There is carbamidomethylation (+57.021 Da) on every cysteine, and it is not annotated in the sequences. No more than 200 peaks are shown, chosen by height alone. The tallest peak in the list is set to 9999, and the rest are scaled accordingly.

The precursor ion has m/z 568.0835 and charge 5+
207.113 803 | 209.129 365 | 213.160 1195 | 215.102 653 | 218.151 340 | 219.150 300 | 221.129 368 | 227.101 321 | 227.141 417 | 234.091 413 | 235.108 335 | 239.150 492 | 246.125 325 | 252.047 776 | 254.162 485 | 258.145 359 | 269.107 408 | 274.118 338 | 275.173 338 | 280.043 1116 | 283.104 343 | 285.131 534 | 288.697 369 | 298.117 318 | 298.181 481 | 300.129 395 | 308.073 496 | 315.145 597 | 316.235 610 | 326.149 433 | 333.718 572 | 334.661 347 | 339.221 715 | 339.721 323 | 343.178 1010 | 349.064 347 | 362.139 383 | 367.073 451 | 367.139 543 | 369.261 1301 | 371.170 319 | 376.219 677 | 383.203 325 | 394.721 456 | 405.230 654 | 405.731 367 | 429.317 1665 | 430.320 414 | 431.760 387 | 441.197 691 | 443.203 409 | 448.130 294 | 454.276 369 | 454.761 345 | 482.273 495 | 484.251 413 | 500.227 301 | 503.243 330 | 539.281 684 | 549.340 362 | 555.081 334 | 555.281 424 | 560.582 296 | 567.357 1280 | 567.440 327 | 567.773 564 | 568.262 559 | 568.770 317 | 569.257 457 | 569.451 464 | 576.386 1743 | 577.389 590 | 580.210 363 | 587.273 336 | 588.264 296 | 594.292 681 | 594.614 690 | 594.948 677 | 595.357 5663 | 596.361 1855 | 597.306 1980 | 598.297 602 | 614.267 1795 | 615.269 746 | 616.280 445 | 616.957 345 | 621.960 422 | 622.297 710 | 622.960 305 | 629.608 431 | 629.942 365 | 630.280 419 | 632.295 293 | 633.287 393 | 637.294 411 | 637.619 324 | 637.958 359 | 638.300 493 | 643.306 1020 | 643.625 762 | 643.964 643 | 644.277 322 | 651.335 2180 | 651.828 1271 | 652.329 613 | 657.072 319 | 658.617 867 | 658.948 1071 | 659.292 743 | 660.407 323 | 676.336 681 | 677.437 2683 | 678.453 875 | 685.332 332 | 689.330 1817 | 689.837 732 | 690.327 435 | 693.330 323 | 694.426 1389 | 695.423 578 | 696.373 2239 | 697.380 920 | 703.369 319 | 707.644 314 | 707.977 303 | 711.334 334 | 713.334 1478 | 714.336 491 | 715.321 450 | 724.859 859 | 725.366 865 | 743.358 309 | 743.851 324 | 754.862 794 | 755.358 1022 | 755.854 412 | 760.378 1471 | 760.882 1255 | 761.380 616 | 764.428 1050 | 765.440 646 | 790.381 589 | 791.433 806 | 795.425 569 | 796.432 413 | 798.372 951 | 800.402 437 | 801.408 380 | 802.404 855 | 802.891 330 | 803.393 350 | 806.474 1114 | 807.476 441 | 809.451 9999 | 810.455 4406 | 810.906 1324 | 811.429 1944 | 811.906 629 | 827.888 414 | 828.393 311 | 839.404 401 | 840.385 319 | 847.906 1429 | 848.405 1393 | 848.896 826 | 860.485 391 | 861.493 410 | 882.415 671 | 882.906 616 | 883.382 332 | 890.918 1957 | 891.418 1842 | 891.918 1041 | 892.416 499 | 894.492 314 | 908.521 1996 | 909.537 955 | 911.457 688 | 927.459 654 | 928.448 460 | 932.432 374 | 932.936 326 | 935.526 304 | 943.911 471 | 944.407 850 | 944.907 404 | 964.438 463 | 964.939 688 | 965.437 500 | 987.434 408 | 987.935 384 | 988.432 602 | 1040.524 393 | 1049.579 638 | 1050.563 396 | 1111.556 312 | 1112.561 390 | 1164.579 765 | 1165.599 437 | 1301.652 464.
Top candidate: LVRPEVDVM(+15.99)CTAFHDNEETFLK(+42.05)K (confidence 0.75) / LVRPEVDVM(+15.99)CTAFHDNEETFLKK(+42.05) (confidence 0.05) / something else (confidence 0.20)
Positional isomers that this scan does not fully resolve.
Source protein: Albumin (ALB, P02768) | Taxon: Homo sapiens | Neutral mass: 2835.381 Da
Annotation, taking the likeliest candidate: 213.16: b2, 298.18: b5^2, 362.14: internal DVM(+15.99), 369.26: b3, 383.20: internal RPE, 405.23: b7^2, 405.73: b7^2 13C, 441.20: internal PEVD, 454.76: b8^2, 482.27: internal VRPE, 567.36: a5, 594.61: y14^3, 594.95: y14^3 13C, 595.36: b5, 596.36: b5 13C, 643.63: y15^3, 643.96: y15^3 13C, 651.83: y10^2, 652.33: y10^2 13C, 678.45: y5, 685.33: b12-H2O^2, 694.43: b6, 725.37: y11^2, 791.43: b7-H2O, 802.40: y13-H2O^2, 802.89: y13-NH3^2, 803.39: y13-NH3^2 13C, 809.45: b7, 810.46: b7 13C, 811.43: y13^2, 827.89: b14-NH3^2, 828.39: b14-NH3^2 13C, 882.42: y14-H2O^2, 908.52: b8, 964.94: y15^2, 965.44: y15^2 13C, 1050.56: y8, 1165.60: y9

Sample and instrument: The biological material was derived from Homo sapiens. Sample conditions: material: wound fluid; clinical group: fingertip amputation wound; treatment: silicone finger cap. The digesting enzyme was trypsin. Source instrument: Q Exactive HF.